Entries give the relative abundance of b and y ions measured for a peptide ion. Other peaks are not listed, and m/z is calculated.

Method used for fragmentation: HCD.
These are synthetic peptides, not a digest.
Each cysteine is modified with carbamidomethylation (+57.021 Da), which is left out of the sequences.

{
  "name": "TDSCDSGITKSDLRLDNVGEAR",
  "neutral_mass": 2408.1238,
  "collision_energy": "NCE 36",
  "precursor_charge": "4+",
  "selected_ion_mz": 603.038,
  "mz": [175.119, 217.082, 246.156, 304.114, 432.220, 515.275, 525.281, 531.289, 571.817, 581.983, 610.994, 629.331, 645.331, 649.336, 672.847, 702.680, 731.690, 736.894, 760.358, 787.418, 843.960, 872.471, 915.987, 973.500, 1053.516, 1142.628],
  "intensity": [130, 320, 320, 20, 80, 20, 40, 30, 999, 40, 80, 70, 200, 100, 350, 80, 80, 190, 40, 579, 90, 220, 260, 290, 20, 20],
  "annotation": ["y1", "b2", "y2", "b3", "y4", "y9++", "y14+++", "y5", "y10++", "y16+++", "y17+++", "y11++", "y6", "y18+++", "y12++", "y19+++", "y20+++", "y13++", "y7", "y14++", "y15++", "y16++", "y17++", "y18++", "y19++", "y10"]
}

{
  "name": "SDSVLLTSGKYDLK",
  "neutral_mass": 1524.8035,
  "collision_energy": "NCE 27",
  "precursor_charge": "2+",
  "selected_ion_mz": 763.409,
  "mz": [147.113, 203.066, 260.197, 290.098, 389.167, 456.245, 502.251, 569.329, 615.335, 618.864, 662.380, 723.404, 810.436, 911.483, 1024.567, 1137.651, 1266.621, 1379.705],
  "intensity": [70, 70, 549, 260, 330, 60, 310, 140, 70, 90, 270, 180, 460, 999, 809, 649, 420, 70],
  "annotation": ["y1", "b2", "y2", "b3", "b4", "y8++", "b5", "y10++", "b6", "y11++", "y12++", "y6", "y7", "y8", "y9", "y10", "b12", "b13"]
}

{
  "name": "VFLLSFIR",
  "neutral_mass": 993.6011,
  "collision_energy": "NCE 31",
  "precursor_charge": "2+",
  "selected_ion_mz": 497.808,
  "mz": [175.119, 247.144, 288.203, 360.228, 435.271, 522.303, 635.388, 748.472, 895.540],
  "intensity": [70, 480, 20, 90, 60, 430, 609, 999, 210],
  "annotation": ["y1", "b2", "y2", "b3", "y3", "y4", "y5", "y6", "y7"]
}

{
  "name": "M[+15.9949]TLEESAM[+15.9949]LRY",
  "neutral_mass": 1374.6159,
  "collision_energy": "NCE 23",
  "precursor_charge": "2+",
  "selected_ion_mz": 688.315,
  "mz": [182.081, 249.090, 338.182, 362.174, 451.266, 491.217, 564.274, 597.778, 598.302, 620.260, 669.339, 756.371, 885.413, 925.364, 1014.456, 1038.448, 1127.540, 1228.588],
  "intensity": [77, 730, 192, 346, 115, 269, 38, 423, 269, 192, 192, 615, 692, 77, 999, 77, 577, 115],
  "annotation": ["y1", "b2", "y2", "b3", "y3", "b4", "y9++", "b10++", "y4", "b5", "y5", "y6", "y7", "b8", "y8", "b9", "y9", "y10"]
}

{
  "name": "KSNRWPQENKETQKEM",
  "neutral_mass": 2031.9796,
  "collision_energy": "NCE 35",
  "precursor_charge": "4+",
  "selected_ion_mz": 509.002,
  "mz": [150.058, 216.134, 279.101, 318.655, 336.682, 385.209, 407.196, 447.223, 449.238, 454.550, 466.569, 486.278, 500.251, 504.245, 513.759, 516.577, 535.254, 542.938, 568.611, 568.766, 570.781, 585.636, 606.625, 628.650, 632.796, 634.828, 635.635, 636.302, 672.358, 749.873, 765.345, 813.903, 1140.554],
  "intensity": [723, 43, 64, 43, 43, 85, 361, 64, 128, 43, 213, 21, 489, 149, 213, 21, 106, 64, 43, 43, 255, 170, 149, 298, 43, 191, 999, 956, 85, 106, 128, 213, 43],
  "annotation": ["y1", "b2", "y2", "y5++", "b5++", "b6++", "y3", "y7++", "b7++", "y11+++", "b11+++", "b4", "b12+++", "y8++", "b8++", "y12+++", "y4", "b13+++", "y13+++", "y9++", "b9++", "b14+++", "y14+++", "b15+++", "y10++", "b10++", "y15+++", "y5", "b5", "b12++", "y6", "b13++", "b9"]
}

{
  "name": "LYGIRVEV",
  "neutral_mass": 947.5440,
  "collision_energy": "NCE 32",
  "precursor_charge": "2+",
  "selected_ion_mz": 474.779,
  "mz": [118.086, 277.155, 334.176, 502.298, 603.361, 615.382, 672.404, 831.472, 835.467],
  "intensity": [20, 50, 20, 40, 10, 30, 999, 20, 410],
  "annotation": ["y1", "b2", "b3", "y4", "b5", "y5", "y6", "b7", "y7"]
}

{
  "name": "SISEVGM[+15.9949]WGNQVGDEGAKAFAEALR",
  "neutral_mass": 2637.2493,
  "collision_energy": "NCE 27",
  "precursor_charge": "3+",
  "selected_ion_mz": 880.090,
  "mz": [175.119, 201.123, 288.155, 288.203, 359.240, 417.198, 488.283, 488.782, 516.266, 517.293, 559.320, 573.288, 581.814, 639.328, 667.839, 706.388, 717.373, 777.425, 781.402, 838.424, 866.934, 905.520, 906.403, 959.974, 976.557, 1033.492, 1033.579, 1062.002, 1111.537, 1162.621, 1176.034, 1219.574, 1277.648, 1334.670, 1433.738, 1732.861],
  "intensity": [60, 277, 120, 24, 72, 253, 84, 12, 72, 48, 72, 24, 96, 24, 301, 84, 169, 180, 84, 132, 819, 48, 36, 614, 24, 120, 48, 999, 289, 96, 72, 217, 24, 156, 60, 12],
  "annotation": ["y1", "b2", "b3", "y2", "y3", "b4", "y4", "y9++", "b5", "y10++", "y5", "b6", "y11++", "y12++", "y13++", "y6", "y14++", "y7", "y15++", "y16++", "y17++", "y8", "b8", "y18++", "y9", "y19++", "y10", "y20++", "y21++", "y11", "b23++", "y23++", "y12", "y13", "y14", "y17"]
}

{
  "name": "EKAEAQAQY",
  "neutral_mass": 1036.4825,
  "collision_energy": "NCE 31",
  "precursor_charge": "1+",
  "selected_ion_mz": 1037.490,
  "mz": [258.145, 310.140, 329.182, 381.177, 458.225, 529.262, 657.320, 728.357, 856.416],
  "intensity": [360, 500, 709, 270, 380, 539, 909, 999, 739],
  "annotation": ["b2", "y2", "b3", "y3", "b4", "b5", "b6", "b7", "b8"]
}

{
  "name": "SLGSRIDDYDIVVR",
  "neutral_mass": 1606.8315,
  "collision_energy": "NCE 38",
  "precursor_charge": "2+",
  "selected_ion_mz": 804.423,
  "mz": [175.119, 201.123, 258.145, 274.187, 345.177, 373.256, 486.340, 501.278, 561.757, 601.367, 614.362, 618.299, 675.854, 704.365, 729.389, 764.430, 844.416, 879.457, 994.484, 1007.479, 1107.568, 1122.506, 1235.590, 1334.659, 1433.727],
  "intensity": [609, 190, 70, 90, 30, 70, 759, 110, 60, 60, 30, 30, 20, 20, 260, 450, 509, 250, 290, 40, 200, 999, 200, 110, 80],
  "annotation": ["y1", "b2", "b3", "y2", "b4", "y3", "y4", "b5", "b10++", "y5", "b6", "b11++", "y11++", "y12++", "b7", "y6", "b8", "y7", "y8", "b9", "y9", "b10", "b11", "b12", "b13"]
}

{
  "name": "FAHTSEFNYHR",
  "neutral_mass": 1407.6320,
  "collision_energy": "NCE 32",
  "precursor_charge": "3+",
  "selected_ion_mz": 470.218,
  "mz": [156.593, 175.119, 219.113, 238.124, 295.146, 312.178, 337.151, 356.172, 368.680, 433.201, 457.219, 467.706, 475.241, 476.717, 527.241, 544.251, 589.284, 595.771, 631.289, 673.294, 736.353, 820.362, 865.395, 934.405, 952.427, 1053.475],
  "intensity": [120, 699, 90, 230, 200, 859, 40, 390, 180, 50, 160, 30, 999, 100, 180, 90, 839, 130, 30, 350, 300, 90, 110, 80, 180, 150],
  "annotation": ["y2++", "y1", "b2", "y3++", "y4++", "y2", "b6++", "b3", "y5++", "y6++", "b4", "b8++", "y3", "y7++", "y8++", "b5", "y4", "y9++", "y10++", "b6", "y5", "b7", "y6", "b8", "y7", "y8"]
}

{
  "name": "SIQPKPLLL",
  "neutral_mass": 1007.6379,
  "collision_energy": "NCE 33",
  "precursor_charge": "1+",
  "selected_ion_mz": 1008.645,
  "mz": [201.123, 245.186, 329.182, 426.235, 455.323, 554.330, 583.418, 651.382, 680.471, 764.466, 808.529, 877.551],
  "intensity": [140, 80, 250, 60, 819, 50, 130, 110, 999, 100, 60, 130],
  "annotation": ["b2", "y2", "b3", "b4", "y4", "b5", "y5", "b6", "y6", "b7", "y7", "b8"]
}

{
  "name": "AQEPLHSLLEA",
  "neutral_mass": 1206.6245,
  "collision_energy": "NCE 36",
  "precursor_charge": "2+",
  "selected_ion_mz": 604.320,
  "mz": [200.103, 219.098, 329.146, 332.182, 382.190, 438.732, 539.282, 669.357, 676.341, 763.373, 782.441, 876.457, 879.493, 989.541, 1008.536, 1118.584],
  "intensity": [999, 86, 183, 43, 32, 11, 32, 140, 118, 215, 11, 333, 129, 183, 64, 21],
  "annotation": ["b2", "y2", "b3", "y3", "b7++", "b8++", "b5", "y6", "b6", "b7", "y7", "b8", "y8", "b9", "y9", "b10"]
}